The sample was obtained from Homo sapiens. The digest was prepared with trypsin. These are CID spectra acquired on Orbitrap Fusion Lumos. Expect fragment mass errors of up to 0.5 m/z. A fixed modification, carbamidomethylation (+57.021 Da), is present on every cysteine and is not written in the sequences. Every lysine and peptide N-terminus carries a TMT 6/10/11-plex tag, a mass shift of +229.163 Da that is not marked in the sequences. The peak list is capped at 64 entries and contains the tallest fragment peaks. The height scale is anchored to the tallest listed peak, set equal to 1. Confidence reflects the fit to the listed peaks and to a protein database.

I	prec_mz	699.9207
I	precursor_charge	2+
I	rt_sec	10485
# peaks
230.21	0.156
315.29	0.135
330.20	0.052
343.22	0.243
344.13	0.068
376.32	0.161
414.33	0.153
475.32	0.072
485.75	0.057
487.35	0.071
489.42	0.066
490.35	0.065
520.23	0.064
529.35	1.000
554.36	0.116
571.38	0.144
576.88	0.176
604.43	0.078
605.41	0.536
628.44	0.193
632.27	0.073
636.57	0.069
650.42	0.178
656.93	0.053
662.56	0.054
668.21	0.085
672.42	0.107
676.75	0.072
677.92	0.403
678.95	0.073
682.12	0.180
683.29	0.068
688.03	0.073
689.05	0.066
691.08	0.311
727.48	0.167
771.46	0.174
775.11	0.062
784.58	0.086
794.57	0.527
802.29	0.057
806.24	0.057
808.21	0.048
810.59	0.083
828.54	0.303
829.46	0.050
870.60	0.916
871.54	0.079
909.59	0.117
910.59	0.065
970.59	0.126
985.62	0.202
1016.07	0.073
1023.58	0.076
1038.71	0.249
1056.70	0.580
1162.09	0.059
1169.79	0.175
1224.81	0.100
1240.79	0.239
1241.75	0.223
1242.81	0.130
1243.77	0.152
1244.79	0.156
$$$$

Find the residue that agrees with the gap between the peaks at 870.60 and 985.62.
Taking the difference yields 115.02, in agreement with aspartate (D), residue mass 115.03.

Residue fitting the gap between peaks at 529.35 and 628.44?
The observed gap, 99.09, agrees with the residue mass of valine (V), 99.07.

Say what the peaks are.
{"571.38": "y4", "672.42": "y5 +T", "771.46": "y6 +V", "870.60": "y7 +V", "985.62": "y8 +D", "1056.70": "y9 +A", "414.33": "b2 +LA", "529.35": "b3 +D", "628.44": "b4 +V", "727.48": "b5 +V", "828.54": "b6 +T", "1038.71": "b8 +PL", "1224.81": "b9 +W", "554.36": "y4-NH3", "810.59": "b6-H2O", "315.29": "a1", "343.22": "b1 or y2-H2O", "691.08": "parent-H2O++", "829.46": "b6 isotope", "871.54": "y7 isotope"}

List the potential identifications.
LADVVTPLWR
Probability correct: 99%
Other contenders: none